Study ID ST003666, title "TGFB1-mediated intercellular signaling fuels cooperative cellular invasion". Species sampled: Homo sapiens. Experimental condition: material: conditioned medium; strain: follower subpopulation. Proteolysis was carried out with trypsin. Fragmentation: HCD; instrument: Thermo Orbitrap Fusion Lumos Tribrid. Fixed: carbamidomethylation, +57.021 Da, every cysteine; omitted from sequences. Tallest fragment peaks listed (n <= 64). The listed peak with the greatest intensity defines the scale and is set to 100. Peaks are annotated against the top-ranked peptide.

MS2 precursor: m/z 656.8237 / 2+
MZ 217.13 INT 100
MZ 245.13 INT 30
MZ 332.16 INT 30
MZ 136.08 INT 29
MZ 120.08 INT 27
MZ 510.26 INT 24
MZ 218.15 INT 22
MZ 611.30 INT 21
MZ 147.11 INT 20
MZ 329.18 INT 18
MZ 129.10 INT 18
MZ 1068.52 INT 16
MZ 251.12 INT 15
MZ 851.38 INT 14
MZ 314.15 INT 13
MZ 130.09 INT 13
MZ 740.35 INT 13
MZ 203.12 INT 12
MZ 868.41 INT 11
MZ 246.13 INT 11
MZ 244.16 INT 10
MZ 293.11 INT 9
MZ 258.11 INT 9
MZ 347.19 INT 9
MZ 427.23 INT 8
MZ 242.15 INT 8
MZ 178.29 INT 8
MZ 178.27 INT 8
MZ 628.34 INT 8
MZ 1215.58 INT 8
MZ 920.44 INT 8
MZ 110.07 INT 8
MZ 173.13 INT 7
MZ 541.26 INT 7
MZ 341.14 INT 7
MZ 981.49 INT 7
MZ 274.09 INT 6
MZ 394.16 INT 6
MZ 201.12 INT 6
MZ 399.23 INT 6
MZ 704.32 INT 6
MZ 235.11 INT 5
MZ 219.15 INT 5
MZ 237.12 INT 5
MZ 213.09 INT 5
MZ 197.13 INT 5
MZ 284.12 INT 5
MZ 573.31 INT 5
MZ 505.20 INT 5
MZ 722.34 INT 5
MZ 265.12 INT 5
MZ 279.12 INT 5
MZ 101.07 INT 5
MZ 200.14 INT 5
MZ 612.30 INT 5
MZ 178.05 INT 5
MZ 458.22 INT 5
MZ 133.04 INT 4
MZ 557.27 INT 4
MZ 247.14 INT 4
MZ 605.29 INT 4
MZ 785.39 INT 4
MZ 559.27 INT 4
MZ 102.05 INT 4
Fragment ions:
mz,ion
101.07,imm Q
102.05,imm E
120.08,imm F
129.10,y1-H2O
130.09,y1-NH3
136.08,imm Y
147.11,y1
200.14,y2-H2O
201.12,y2-NH3
217.13,a2
218.15,y2
235.11,internal-FS
237.12,internal-TY-CO
242.15,internal-LQ
245.13,b2
258.11,internal-QE
265.12,internal-TY
293.11,internal-YE
314.15,b3-H2O
329.18,y3-H2O
332.16,b3
347.19,y3
394.16,internal-ETY
427.23,b4-H2O
510.26,y4
573.31,b5
611.30,y5
722.34,y6-H2O
740.35,y6
785.39,b7-H2O
851.38,y7-NH3
868.41,y7
981.49,y8
1068.52,y9
1215.58,y10
Possible peptides:
1. PFSLQETYEAK, probability 99%
Modified residues: none
Elemental formula: C60H89N13O20
Matched intensity: 74%
Bonds covered: 10 of 10
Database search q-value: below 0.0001
Observed mass: 1311.633 Da
Order taken from the database: none